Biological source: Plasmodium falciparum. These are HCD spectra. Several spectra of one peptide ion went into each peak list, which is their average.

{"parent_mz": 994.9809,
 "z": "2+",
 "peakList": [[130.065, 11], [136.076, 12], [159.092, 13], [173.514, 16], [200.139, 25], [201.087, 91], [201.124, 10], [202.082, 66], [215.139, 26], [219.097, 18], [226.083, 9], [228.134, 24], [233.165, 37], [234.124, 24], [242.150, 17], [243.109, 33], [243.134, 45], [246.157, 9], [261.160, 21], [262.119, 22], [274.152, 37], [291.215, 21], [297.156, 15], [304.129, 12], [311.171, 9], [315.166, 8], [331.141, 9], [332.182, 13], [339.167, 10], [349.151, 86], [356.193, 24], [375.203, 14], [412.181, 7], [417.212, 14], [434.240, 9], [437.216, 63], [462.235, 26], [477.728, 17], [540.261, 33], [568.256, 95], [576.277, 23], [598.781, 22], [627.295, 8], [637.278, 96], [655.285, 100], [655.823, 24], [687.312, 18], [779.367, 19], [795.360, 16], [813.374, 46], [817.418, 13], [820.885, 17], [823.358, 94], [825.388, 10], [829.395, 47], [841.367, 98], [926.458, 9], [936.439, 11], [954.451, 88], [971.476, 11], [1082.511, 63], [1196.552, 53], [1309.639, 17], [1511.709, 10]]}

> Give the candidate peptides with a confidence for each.
(itraq4)-EYMSWLQNISNFIEA
Match confidence: 0.99

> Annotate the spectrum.
136.076 [immonium Y]; 159.092 [immonium W]; 200.139 [NI-CO internal]; 201.087 [y2-H2O+]; 201.124 [IS internal]; 202.082 [SN internal]; 215.139 [IE-CO internal]; 219.097 [y2+]; 228.134 [NI internal]; 233.165 [FI-CO internal]; 234.124 [NF-CO internal]; 242.150 [LQ internal]; 243.109 [QN internal]; 243.134 [IE internal]; 246.157 [a1+]; 261.160 [FI internal]; 262.119 [NF internal]; 274.152 [b1+]; 297.156 [NIS-H2O internal]; 315.166 [NIS internal]; 331.141 [SNF-H2O internal]; 332.182 [y3+]; 349.151 [SNF internal]; 356.193 [LQN internal]; 375.203 [NFI internal]; 437.216 [b2+]; 462.235 [ISNF internal]; 540.261 [a3+]; 568.256 [b3+]; 627.295 [a4+]; 637.278 [b4-H2O+]; 655.285 [b4+]; 813.374 [a5+]; 823.358 [b5-H2O+]; 841.367 [b5+]; 926.458 [a6+]; 936.439 [b6-H2O+]; 954.451 [b6+]; 1082.511 [b7+]; 1196.552 [b8+]; 1309.639 [b9+]